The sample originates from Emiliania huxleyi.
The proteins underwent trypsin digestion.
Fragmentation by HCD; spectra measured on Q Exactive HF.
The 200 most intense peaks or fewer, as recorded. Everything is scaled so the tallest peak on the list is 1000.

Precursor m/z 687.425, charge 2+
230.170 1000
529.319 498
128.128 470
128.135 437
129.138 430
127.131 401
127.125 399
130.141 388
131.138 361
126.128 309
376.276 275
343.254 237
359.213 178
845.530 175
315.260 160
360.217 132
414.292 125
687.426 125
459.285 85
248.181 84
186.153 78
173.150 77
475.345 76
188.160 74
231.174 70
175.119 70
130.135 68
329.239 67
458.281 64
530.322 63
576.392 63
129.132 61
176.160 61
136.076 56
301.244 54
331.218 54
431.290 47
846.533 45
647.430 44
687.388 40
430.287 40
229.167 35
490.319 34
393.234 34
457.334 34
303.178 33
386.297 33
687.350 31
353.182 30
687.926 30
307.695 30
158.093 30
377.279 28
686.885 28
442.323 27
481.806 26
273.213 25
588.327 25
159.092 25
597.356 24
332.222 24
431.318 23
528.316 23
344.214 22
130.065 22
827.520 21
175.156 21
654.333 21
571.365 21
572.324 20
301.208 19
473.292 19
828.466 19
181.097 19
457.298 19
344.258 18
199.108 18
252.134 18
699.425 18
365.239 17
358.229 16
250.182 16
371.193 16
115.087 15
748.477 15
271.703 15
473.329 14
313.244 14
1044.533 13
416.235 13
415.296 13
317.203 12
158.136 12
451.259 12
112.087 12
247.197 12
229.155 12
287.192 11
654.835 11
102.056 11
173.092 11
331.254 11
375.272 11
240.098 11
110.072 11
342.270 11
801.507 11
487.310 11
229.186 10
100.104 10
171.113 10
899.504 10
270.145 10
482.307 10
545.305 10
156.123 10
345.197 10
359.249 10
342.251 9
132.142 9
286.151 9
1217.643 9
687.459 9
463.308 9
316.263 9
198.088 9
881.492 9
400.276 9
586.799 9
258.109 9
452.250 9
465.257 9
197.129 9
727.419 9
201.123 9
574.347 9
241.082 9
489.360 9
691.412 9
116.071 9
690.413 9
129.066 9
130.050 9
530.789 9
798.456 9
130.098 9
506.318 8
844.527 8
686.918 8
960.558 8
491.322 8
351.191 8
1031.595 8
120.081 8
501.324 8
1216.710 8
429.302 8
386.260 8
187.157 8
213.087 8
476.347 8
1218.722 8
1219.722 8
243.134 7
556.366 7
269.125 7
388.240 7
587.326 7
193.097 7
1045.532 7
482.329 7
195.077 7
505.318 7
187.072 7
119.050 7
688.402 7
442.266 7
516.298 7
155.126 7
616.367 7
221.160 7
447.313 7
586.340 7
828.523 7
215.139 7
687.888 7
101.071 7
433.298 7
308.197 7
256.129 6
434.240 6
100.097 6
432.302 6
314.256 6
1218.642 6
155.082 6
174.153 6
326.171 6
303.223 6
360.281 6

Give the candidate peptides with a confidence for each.
#1 [TMT6plex]-LADPTATVK[TMT6plex] - firm

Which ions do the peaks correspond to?
intact tag: 230.17
b(3): 529.32
tag reporter: 128.13
tag reporter: 128.14
tag reporter: 129.14
tag reporter: 127.13
tag reporter: 127.13
tag reporter: 130.14
tag reporter: 131.14
tag reporter: 126.13
y(1): 376.28
b(1): 343.25
y(6): 845.53
a(1): 315.26
b(2): 414.29
precursor^2: 687.43
y(2): 475.35
intact tag+i: 231.17
tag reporter: 130.14
b(3)+i: 530.32
y(3): 576.39
tag reporter: 129.13
y(6)+i: 846.53
y(4): 647.43
y(2)-18: 457.33
a(2): 386.30
precursor^2+i: 687.93
y(1)+i: 377.28
y(6)-18: 827.52
b(1)+i: 344.26
internal PTA-18: 252.13
internal PTAT: 371.19
y(5): 748.48
b(2)+i: 415.30
b(7): 899.50
internal PTA: 270.15
y(1)-17: 359.25
tag reporter+i: 132.14
a(1)+i: 316.26
b(7)-18: 881.49
b(5): 727.42
b(6): 798.46
y(7): 960.56
y(8): 1031.60
a(3): 501.32
y(2)+i: 476.35
y(8)^2: 516.30
y(6)-18+i: 828.52
Looks chimeric with: [TMT6plex]-VIEQEIEGAR/2 at m/z 686.89, with y(1) 175.12, y(3) 303.18, b(2) 442.32, y(5) 545.31, b(3) 571.37, b(4) 699.43, b(5) 828.47, y(9) 1044.53